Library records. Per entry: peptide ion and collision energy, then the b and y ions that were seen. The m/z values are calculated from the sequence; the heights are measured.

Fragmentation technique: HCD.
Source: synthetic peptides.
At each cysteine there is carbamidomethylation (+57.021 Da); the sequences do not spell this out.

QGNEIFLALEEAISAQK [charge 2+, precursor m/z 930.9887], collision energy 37
147.113 112 y1
186.087 176 b2
275.171 183 y2
300.130 232 b3
346.208 277 y3
429.173 375 b4
433.241 999 y4
542.257 71 b5
546.325 364 y5
617.362 281 y6
689.325 41 b6
746.404 241 y7
802.409 23 b7
873.446 21 b8
875.447 195 y8
988.531 231 y9
1059.568 325 y10
1172.652 190 y11
1319.721 193 y12
1432.805 41 y13

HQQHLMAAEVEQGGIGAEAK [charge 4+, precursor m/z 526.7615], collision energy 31
147.113 79 y1
218.150 105 y2
266.125 50 b2
294.671 14 y6 2+
322.667 105 b5 2+
347.193 38 y3
388.187 107 b6 2+
394.183 10 b3
415.722 12 y9 2+
418.230 36 y4
423.706 338 b7 2+
459.224 353 b8 2+
475.251 469 y5
487.230 14 b13 3+
523.745 999 b9 2+
531.242 79 b4
573.280 182 b10 2+
588.335 74 y6
637.801 85 b11 2+
644.326 72 b5
645.357 145 y7
702.378 369 y8
758.852 14 b14 2+
775.367 49 b6
830.437 58 y9
846.404 52 b7
917.441 48 b8
1046.484 106 b9

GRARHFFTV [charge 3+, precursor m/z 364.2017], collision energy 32
110.071 370 immonium H
118.086 435 y1
214.130 61 b2
219.134 225 y2
221.138 111 b4 2+
285.167 21 b3
289.667 934 b5 2+
363.201 999 b6 2+
436.736 515 b7 2+
441.268 372 b4
487.259 91 b8 2+
578.327 57 b5
725.395 47 b6

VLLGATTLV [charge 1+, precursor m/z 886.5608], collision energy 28
213.160 477 b2
231.170 373 y2
326.244 181 b3
332.218 170 y3
383.265 298 b4
433.266 251 y4
454.302 818 b5
555.350 618 b6
561.324 110 y6
656.398 999 b7
674.408 564 y7
769.482 485 b8

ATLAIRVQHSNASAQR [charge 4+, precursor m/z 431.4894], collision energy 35
173.092 265 b2
175.119 548 y1
286.176 15 b3
303.178 89 y2
374.215 261 y3
435.712 111 y8 2+
450.581 15 b13 3+
461.247 512 y4
474.260 179 b14 3+
479.927 219 y13 3+
517.622 257 y14 3+
532.284 487 y5
549.276 26 y10 2+
551.304 51 y15 3+
596.333 25 b11 2+
627.327 145 y11 2+
646.327 521 y6
683.869 250 y12 2+
710.886 300 b14 2+
719.387 999 y13 2+
733.359 590 y7
775.929 76 y14 2+
998.476 23 y9
1097.545 22 y10

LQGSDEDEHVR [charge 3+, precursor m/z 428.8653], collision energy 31
175.119 671 y1
206.127 133 y3 2+
242.150 416 b2
274.187 549 y2
328.162 163 y5 2+
392.683 242 y6 2+
411.246 563 y3
450.196 522 y7 2+
493.712 510 y8 2+
522.223 999 y9 2+
540.289 516 y4
655.316 886 y5
784.358 419 y6
899.385 307 y7

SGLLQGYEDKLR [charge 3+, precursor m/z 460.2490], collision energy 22
145.061 79 b2
175.119 8 y1
208.653 5 y3 2+
258.145 232 b3
266.166 14 y4 2+
288.203 7 y2
330.687 7 y5 2+
371.229 49 b4
416.298 15 y3
440.730 247 y7 2+
499.287 15 b5
504.759 487 y8 2+
531.325 15 y4
556.309 4 b6
561.301 999 y9 2+
617.843 280 y10 2+
646.354 195 y11 2+
660.367 18 y5
719.372 2 b7
823.431 7 y6
848.415 1 b8
880.452 44 y7
963.442 1 b9
1008.511 6 y8

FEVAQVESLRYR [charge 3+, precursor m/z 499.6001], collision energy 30
175.119 26 y1
277.118 233 b2
338.182 9 y2
347.703 24 y5 2+
376.187 19 b3
412.225 17 y6 2+
447.224 4 b4
461.759 45 y7 2+
494.283 3 y3
525.788 105 y8 2+
561.307 485 y9 2+
607.367 1 y4
610.841 999 y10 2+
675.362 278 y11 2+
694.399 10 y5
823.442 9 y6
922.510 6 y7
1050.569 1 y8
1121.606 1 y9

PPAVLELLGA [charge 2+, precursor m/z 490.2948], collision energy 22
147.076 782 y2
260.160 140 y3
607.345 182 b6
720.429 999 b7
833.513 889 b8
890.535 158 b9

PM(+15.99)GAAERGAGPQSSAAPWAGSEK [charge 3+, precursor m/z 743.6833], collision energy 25
147.113 23 y1
245.095 340 b2
302.117 46 b3
373.154 55 b4
420.209 82 y4
506.237 44 b11 2+
570.267 187 b12 2+
613.783 157 b13 2+
657.299 168 b14 2+
658.318 65 y13 2+
677.325 43 y6
692.817 249 b15 2+
722.347 749 y15 2+
728.336 271 b16 2+
729.335 122 b7
774.378 313 y7
845.415 233 y8
857.393 76 b9
893.429 119 y18 2+
905.420 40 b19 2+
914.415 57 b10
916.452 107 y9
928.948 134 y19 2+
933.931 49 b20 2+
964.466 44 y20 2+
992.977 999 y21 2+
1003.484 81 y10
1041.969 63 b22 2+
1066.495 263 y22 2+
1090.516 137 y11
1372.649 54 y14